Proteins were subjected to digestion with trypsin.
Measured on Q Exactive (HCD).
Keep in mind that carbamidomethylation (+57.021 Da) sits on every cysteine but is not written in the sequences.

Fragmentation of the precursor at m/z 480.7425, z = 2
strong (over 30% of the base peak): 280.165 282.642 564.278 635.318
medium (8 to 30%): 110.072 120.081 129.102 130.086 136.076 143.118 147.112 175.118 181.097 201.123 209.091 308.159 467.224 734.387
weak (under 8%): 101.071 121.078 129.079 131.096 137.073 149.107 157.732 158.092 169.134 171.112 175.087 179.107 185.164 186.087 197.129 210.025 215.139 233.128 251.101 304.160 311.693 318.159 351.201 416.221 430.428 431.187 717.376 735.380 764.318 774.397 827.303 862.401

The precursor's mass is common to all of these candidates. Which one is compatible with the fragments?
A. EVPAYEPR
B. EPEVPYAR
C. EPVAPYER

Answer: C
Per candidate, the matched b and y ions number 6 for A, 3 for B and 9 for C.

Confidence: confident
Fragment annotation:
Imm-Y	136.08
int VA-CO	143.12
y1-NH3	158.09
int PV-CO	169.13
int VA	171.11
y1	175.12
int PV	197.13
b2-H2O	209.09
y4 2+	282.64
y2	304.16
b3-H2O	308.16
y5 2+	318.16
y7 2+	416.22
y3	467.22
y4	564.28
y5	635.32
y6	734.39